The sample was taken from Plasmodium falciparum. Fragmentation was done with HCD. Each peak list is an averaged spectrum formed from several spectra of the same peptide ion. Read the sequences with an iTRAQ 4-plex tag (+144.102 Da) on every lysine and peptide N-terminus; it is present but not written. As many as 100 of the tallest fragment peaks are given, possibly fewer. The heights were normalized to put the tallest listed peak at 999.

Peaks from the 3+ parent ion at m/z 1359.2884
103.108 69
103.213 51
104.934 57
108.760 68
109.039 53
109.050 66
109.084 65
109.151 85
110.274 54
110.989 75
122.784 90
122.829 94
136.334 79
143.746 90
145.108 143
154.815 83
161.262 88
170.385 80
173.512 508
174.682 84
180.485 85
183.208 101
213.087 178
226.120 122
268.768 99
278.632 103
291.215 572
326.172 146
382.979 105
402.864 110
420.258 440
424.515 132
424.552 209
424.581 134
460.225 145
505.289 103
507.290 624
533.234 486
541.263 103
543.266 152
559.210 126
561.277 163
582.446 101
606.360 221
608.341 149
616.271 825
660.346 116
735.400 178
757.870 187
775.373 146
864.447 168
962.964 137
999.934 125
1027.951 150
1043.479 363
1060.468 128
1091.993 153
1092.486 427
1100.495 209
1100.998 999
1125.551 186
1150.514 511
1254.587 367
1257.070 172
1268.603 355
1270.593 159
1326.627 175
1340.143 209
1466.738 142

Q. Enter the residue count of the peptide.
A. The peptide has 31 residues.

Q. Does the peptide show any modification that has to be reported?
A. Yes, record phosphorylation on T5.

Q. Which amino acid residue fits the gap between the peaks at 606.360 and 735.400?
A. The difference is 129.040, which corresponds to glutamate (E), residue mass 129.043.

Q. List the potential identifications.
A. ESGDT(+79.97)PKREEDEQEANDVPDLVENFEEVSKE 99%

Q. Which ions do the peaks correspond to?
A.
  420.258 y2 +KE
  507.290 y3 +S
  606.360 y4 +V
  735.400 y5 +E
  864.447 y6 +E
  1125.551 y8 +NF
  1254.587 y9 +E
  1466.738 y11 +LV
  533.234 b4
  999.934 b14++
  1092.486 b16++ +AN
  616.271 b5-H3PO4
  757.870 b11-H3PO4++
  1043.479 b16-H3PO4++
  1100.998 b17-H3PO4++
  1150.514 b18-H3PO4++
  1326.627 precursor-H3PO4+++
  213.087 int PD
  326.172 int PDL
  145.108 intact tag

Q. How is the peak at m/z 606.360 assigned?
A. m/z 606.360 corresponds to y4, i.e. the last 4 residues (VSKE), charge 1+.